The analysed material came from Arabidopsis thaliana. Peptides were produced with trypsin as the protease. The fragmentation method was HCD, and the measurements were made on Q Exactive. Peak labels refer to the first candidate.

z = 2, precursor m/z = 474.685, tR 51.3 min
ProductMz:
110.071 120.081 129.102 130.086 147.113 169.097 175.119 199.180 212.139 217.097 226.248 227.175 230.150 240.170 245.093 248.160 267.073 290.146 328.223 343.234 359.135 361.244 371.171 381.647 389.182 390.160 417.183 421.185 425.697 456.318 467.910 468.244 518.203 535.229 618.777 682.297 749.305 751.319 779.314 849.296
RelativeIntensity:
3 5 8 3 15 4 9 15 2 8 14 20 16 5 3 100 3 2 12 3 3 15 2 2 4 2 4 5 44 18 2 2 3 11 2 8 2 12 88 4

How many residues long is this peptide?
The peptide has 7 residues.

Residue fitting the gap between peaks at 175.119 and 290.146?
The spacing of 115.027 matches aspartate (D), whose residue mass is 115.027.

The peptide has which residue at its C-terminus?
Arginine, R.

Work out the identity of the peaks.
F immonium at 120.081, b2-H3PO4 at 169.097, y1 at 175.119, b2 at 267.073, y2 at 290.146, y3 at 421.185, parent-H3PO4++ at 425.697, y4-NH3 at 518.203, y4 at 535.229, y5 at 682.297, y6-H3PO4 at 751.319, y6 at 849.296

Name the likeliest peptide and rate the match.
VS(ph)FNMDR [near certain, 99%]

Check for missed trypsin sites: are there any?
No missed cleavages.